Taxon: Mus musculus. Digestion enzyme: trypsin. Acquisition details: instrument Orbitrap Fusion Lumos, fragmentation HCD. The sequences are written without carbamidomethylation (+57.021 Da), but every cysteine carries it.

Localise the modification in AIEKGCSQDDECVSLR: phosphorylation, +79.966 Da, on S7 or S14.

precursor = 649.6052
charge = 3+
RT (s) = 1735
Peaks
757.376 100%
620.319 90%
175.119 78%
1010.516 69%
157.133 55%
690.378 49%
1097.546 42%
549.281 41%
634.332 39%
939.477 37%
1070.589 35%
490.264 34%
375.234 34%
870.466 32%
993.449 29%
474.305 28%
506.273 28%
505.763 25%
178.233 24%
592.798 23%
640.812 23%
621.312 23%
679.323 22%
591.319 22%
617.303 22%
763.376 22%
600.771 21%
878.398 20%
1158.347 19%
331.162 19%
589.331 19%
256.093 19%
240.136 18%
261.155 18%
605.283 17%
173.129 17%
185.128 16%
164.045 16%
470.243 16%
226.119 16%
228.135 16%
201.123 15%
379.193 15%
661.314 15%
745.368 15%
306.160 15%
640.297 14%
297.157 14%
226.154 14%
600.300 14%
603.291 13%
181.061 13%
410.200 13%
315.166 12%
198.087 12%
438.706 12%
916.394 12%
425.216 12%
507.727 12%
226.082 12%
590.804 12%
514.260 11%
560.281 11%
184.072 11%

The modification is placed on S7, which gives AIEKGCS(ph)QDDECVSLR. Placement on S7 fits y3 at 375.234, y4 at 474.305 and y5 at 634.332; placement on S14 does not.

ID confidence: secure, 99%
Peak annotations:
m/z 175.12: y1
m/z 375.23: y3
m/z 474.31: y4
m/z 634.33: y5
m/z 763.38: y6
m/z 878.40: y7
m/z 185.13: b2
m/z 617.30: y5-NH3
m/z 745.37: y6-H2O
m/z 157.13: a2
m/z 297.16: internal EKG-H2O
m/z 315.17: internal EKG